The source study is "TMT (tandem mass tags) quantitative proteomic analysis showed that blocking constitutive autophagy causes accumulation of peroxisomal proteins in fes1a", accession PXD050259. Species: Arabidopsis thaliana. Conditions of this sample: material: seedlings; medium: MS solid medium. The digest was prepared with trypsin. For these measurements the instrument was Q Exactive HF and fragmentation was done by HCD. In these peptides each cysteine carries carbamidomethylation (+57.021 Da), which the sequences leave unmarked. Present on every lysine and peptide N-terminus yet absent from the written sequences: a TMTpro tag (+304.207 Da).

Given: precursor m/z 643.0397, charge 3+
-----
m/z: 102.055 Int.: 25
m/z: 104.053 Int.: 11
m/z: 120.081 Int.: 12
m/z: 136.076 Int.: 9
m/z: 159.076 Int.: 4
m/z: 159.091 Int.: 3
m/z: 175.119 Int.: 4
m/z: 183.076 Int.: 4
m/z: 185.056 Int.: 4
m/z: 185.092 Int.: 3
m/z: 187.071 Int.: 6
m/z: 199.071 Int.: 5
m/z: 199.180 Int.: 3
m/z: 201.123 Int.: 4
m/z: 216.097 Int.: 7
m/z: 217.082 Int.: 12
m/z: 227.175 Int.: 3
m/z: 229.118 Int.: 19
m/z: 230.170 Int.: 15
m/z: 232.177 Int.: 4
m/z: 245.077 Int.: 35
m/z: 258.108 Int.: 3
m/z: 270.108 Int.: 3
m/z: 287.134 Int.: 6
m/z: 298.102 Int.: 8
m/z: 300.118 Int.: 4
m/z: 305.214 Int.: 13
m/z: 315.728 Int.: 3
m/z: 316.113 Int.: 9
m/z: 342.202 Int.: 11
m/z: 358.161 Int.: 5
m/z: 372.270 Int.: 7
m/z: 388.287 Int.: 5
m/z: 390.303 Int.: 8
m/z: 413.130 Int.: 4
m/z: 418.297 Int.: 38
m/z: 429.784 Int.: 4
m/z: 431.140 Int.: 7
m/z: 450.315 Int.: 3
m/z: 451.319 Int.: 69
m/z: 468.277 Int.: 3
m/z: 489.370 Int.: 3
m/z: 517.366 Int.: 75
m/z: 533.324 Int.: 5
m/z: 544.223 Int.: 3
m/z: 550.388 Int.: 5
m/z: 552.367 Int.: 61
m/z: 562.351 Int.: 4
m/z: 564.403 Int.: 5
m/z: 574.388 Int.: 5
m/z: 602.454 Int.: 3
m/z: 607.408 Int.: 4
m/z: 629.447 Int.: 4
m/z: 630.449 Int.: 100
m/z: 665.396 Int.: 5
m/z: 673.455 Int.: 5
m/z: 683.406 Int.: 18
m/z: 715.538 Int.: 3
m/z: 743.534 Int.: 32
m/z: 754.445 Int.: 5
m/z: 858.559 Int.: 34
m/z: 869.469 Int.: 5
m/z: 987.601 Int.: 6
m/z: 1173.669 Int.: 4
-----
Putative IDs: {"LVLLDEADAMTK": 0.99}
Modified residues: only the fixed ones; Chemical formula: C73[13C]14H149N15[15N]4O26S; Theoretical neutral mass: 1926.0993 Da; Precursor mass error: -1.0 ppm; Intensity explained: 81%; Bond coverage: 11 of 11; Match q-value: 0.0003; Neutral mass: 1926.097 Da; Residues the ladder does not order: none
Assigned peaks:
102.055: Imm-E
104.053: Imm-M
159.076: internal AD-CO
187.071: internal AD
199.180: internal LL-CO
201.123: internal LD-CO
217.082: internal DE-CO
227.175: internal LL
229.118: internal LD
245.077: internal DE
258.108: internal ADA
298.102: internal DEA-H2O
305.214: whole tag
316.113: internal DEA
342.202: internal LLD
358.161: internal LDE
390.303: a1
418.297: b1
431.140: internal DEAD
451.319: y1
489.370: a2
517.366: b2
552.367: y2
602.454: a3
630.449: b3
665.396: y3-H2O
683.406: y3
715.538: a4
743.534: b4
754.445: y4
858.559: b5
869.469: y5
987.601: b6
1173.669: b8